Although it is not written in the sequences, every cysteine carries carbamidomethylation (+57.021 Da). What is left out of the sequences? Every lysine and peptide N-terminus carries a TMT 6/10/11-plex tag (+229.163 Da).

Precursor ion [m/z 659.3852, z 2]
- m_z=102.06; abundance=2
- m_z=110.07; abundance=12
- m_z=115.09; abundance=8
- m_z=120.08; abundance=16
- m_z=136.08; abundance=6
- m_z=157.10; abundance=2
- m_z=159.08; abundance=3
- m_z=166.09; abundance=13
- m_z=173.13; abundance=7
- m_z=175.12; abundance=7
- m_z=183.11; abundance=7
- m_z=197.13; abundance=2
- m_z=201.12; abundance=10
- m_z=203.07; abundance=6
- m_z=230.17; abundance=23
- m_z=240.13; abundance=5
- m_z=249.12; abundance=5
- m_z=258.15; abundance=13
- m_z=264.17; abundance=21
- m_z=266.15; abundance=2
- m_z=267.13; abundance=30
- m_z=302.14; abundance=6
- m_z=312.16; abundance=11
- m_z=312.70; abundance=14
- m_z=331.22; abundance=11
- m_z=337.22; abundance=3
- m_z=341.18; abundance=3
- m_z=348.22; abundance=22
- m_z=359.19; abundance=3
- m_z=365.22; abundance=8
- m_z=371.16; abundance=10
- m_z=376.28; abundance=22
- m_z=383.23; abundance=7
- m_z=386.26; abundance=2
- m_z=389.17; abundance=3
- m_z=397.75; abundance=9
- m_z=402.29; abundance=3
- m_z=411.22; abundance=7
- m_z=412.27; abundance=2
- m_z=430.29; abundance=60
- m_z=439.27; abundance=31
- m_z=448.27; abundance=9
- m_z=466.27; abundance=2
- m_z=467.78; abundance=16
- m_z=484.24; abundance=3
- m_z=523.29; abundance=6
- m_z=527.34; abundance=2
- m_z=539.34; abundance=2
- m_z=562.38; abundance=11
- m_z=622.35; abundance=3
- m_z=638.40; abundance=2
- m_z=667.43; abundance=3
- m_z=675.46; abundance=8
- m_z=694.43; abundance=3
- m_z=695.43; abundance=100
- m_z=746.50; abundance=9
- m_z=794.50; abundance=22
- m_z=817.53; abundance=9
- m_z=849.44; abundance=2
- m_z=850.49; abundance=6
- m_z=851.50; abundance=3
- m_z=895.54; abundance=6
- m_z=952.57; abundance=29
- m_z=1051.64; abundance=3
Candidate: TVPPAVTGVTF [very strong]
Modified residues: only the fixed ones; Chemical formula: C59[13C]4H101N12[15N]O17; Mass error: +1.2 ppm; Cleavages seen: 9 of 10; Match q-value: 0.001; Source protein: Fructose-bisphosphate aldolase A (Aldoa, P05064); Protein positions: 260-270; Cleavage: one end was not made by the enzyme
Ions assigned: 166.09 y1, 267.13 y2, 331.22 b1, 430.29 b2, 527.34 b3, 695.43 b5, 794.50 b6, 895.54 b7, 952.57 b8, 1051.64 b9, 249.12 y2-H2O, 412.27 b2-H2O, 402.29 a2, 667.43 a5, 157.10 int. GV, 159.08 int. TG, 173.13 int. VT-CO, 183.11 int. VT-H2O, 197.13 int. VP, 201.12 int. VT, 240.13 int. VTG-H2O, 258.15 int. VTG, 266.15 int. PPA, 359.19 int. TGVT, 365.22 int. VPPA, 466.27 int. PPAVT, 523.29 int. PPAVTG, 120.08 Imm-F, 230.17 intact tag

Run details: Species: Mus musculus. The study asks how loss of the tRNA-modifying Elongator subunit Elp3 changes the proteome of mouse bone marrow myeloid progenitors. Three pooled control (Elp3fl/fl) and three Elp3-deficient (Elp3fl/fl vav-iCre) samples were labelled with TMT 6-plex, combined and analysed together. The sample: material: bone marrow myeloid progenitor cells (Lineage- Sca1- Kit+); genotypes mixed: control (Elp3 floxed) and Elp3-deficient (Elp3 floxed vav-iCre), 3 each. The protease used was trypsin. The data come from Q Exactive.